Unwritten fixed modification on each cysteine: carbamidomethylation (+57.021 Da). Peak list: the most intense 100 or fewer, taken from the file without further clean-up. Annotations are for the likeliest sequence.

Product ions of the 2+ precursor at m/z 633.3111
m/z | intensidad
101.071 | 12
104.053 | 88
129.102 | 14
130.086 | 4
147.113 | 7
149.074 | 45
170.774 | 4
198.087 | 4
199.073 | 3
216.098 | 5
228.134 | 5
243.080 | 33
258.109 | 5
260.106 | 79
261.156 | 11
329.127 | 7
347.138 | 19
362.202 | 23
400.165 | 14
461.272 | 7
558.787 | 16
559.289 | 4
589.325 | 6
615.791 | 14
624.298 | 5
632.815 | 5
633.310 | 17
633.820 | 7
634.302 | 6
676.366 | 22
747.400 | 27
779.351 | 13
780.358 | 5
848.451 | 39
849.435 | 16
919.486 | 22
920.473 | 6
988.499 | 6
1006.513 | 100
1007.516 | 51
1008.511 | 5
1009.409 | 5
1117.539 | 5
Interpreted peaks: 147.11 y1; 261.16 y2; 362.20 y3; 461.27 y4; 589.33 y5; 676.37 y6; 747.40 y7; 848.45 y8; 919.49 y9; 1006.51 y10; 260.11 b2; 347.14 b3; 129.10 y1-H2O; 130.09 y1-NH3; 988.50 y10-H2O; 1117.54 y11-NH3; 558.79 y11-H2O^2; 243.08 b2-NH3; 329.13 b3-H2O; 400.17 b4-H2O; 624.30 prec-H2O^2; 633.31 prec^2; 198.09 internal QS-H2O; 216.10 internal QS; 228.13 internal QV; 101.07 immonium Q; 104.05 immonium M; 559.29 y11-H2O^2 isotope; 1007.52 y10 isotope; 1008.51 y10 2nd isotope
Rank 1: MQSATASQVTNK (99%)
Mods: none
Chemical formula: C50H88N16O20S
Monoisotopic mass: 1264.6082 Da
Mass error: -0.4 ppm
Matched intensity: 83%
Backbone bonds with an ion: 10 of 11
Taxon: Nezara viridula
Order not fixed by the main ion series: M1-Q2

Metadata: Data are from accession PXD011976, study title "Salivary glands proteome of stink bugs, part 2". Taxon: Nezara viridula. Recorded for this sample: material: salivary glands; sex and stage: mature female; extract: soluble protein extract, trypsin digest. enzyme=trypsin. Instrument of acquisition: Q Exactive Plus.